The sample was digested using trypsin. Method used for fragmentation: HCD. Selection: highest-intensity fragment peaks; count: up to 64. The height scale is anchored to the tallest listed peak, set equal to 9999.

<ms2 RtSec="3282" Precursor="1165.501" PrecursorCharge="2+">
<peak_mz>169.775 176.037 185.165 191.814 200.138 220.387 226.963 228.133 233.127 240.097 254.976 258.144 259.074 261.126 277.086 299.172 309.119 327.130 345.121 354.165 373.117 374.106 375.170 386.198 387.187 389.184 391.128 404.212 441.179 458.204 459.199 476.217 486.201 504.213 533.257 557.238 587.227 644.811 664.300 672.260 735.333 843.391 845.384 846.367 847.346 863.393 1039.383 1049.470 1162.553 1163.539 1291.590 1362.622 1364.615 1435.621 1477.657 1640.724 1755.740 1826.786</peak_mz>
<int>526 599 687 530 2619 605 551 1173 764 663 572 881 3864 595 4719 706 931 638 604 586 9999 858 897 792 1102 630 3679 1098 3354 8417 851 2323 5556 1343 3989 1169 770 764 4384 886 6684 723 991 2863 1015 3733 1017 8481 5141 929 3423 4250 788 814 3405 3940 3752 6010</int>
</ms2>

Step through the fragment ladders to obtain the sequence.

Charge 2+ and m/z 1165.501 put the neutral mass of the precursor at 2328.987 Da.

In the y series, reading runs from the C-terminus and begins at water plus a proton (19.018):
y ion 404.212: +385.194 = a gap that this step does not resolve
y ion 533.257: +129.045 = E
y ion 664.300: +131.043 = M
y ion 735.333: +71.033 = A
y ion 863.393: +128.060 = Q
y ion 1049.470: +186.077 = W
y ion 1162.553: +113.083 = L/I
y ion 1291.590: +129.037 = E
y ion 1362.622: +71.032 = A
y ion 1477.657: +115.035 = D
y ion 1640.724: +163.067 = Y
y ion 1755.740: +115.016 = D
y ion 1826.786: +71.046 = A
The gap from the last y ion to the whole peptide (MH+) is 503.21, which corresponds to a gap that this step does not resolve

b series, N-terminal residue first, counted from a proton (1.007):
b2 277.086: +276.079 = a gap, perhaps E + M(+15.99)
b3 391.128: +114.042 = N
b4 504.213: +113.085 = L/I

Combined: <276.079>NLADYDAELWQAME<385.194>. These steps give only the mass of each gap. I and L are not distinguished.

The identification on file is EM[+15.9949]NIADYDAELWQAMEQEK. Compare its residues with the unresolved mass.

276.079: EM[+15.9949], 276.078 by calculation
385.194: QEK, 385.196 by calculation
The whole peptide comes to 2328.988 Da, against 2328.987 measured.

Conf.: 99%
Fragment ions: 200.138 -> NI-CO internal | 228.133 -> NI internal | 258.144 -> y2-H2O+ | 259.074 -> b2-H2O+ | 277.086 -> b2+ | 299.172 -> NIA internal | 327.130 -> b3-CH4SO+ | 373.117 -> b3-H2O+ | 374.106 -> b3-NH3+ | 375.170 -> M[+15.9949]NI internal | 386.198 -> y3-H2O+ | 387.187 -> y3-NH3+ | 391.128 -> b3+ | 404.212 -> y3+ | 476.217 -> a4+ | 486.201 -> b4-H2O+ | 504.213 -> b4+ | 533.257 -> y4+ | 557.238 -> b5-H2O+ | 664.300 -> y5+ | 672.260 -> b6-H2O+ | 735.333 -> y6+ | 845.384 -> y7-H2O+ | 846.367 -> y7-NH3+ | 863.393 -> y7+ | 1049.470 -> y8+ | 1162.553 -> y9+ | 1291.590 -> y10+ | 1362.622 -> y11+ | 1477.657 -> y12+ | 1640.724 -> y13+ | 1755.740 -> y14+ | 1826.786 -> y15+